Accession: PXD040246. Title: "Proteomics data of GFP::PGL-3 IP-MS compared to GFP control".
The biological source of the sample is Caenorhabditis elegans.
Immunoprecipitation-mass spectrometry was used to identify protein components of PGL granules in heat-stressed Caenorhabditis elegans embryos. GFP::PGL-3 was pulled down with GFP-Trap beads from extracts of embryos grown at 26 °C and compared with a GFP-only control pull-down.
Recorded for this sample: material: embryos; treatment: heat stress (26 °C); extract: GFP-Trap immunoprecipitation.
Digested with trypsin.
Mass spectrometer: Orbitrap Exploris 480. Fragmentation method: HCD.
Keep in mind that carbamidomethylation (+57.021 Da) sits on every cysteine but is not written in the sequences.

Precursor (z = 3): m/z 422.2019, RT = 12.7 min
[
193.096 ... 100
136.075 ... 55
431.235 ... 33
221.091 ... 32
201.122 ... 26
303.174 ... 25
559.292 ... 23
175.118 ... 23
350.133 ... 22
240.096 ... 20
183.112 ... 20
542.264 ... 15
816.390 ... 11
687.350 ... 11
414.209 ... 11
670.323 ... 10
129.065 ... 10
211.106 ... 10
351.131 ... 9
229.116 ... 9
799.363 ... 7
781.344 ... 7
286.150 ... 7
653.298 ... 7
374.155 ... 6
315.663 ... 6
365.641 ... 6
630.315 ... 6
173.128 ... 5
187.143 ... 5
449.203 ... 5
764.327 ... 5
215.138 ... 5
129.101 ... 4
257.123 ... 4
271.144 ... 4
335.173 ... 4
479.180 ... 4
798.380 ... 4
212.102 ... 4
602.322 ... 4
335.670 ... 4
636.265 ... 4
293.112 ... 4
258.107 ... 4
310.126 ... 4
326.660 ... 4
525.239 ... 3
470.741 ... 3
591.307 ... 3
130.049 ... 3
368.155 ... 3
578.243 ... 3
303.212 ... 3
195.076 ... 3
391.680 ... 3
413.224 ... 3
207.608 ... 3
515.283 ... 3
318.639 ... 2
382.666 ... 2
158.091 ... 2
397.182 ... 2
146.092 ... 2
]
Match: GYEVEQQQQR
ID confidence: 0.99
Mass error: -0.4 ppm | Cleavages seen: 8 of 9 | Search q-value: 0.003 | From protein: Vitellogenin-2 (vit-2, P05690) | Residues: 1556-1565 | Protein's organism: Caenorhabditis elegans | Measured neutral mass: 1263.584 Da
Interpreted peaks:
y1 +R 175.118
y2 +Q 303.174
y3 +Q 431.235
y4 +Q 559.292
y5 +Q 687.350
y6 +E 816.390
b2 +GY 221.091
b3 +E 350.133
b4 +V 449.203
b5 +E 578.243
y1-17 158.091
y2-17 286.150
y3-18 413.224
y3-17 414.209
y3-17^2 207.608
y4-17 542.264
y5-17 670.323
y6-18 798.380
y6-17 799.363
a2 193.096
int. EV-28 201.122
int. EV-18 211.106
int. EV 229.116
int. EQ-18 240.096
int. QQ 257.123
int. EQ 258.107
int. YE 293.112
imm Y 136.075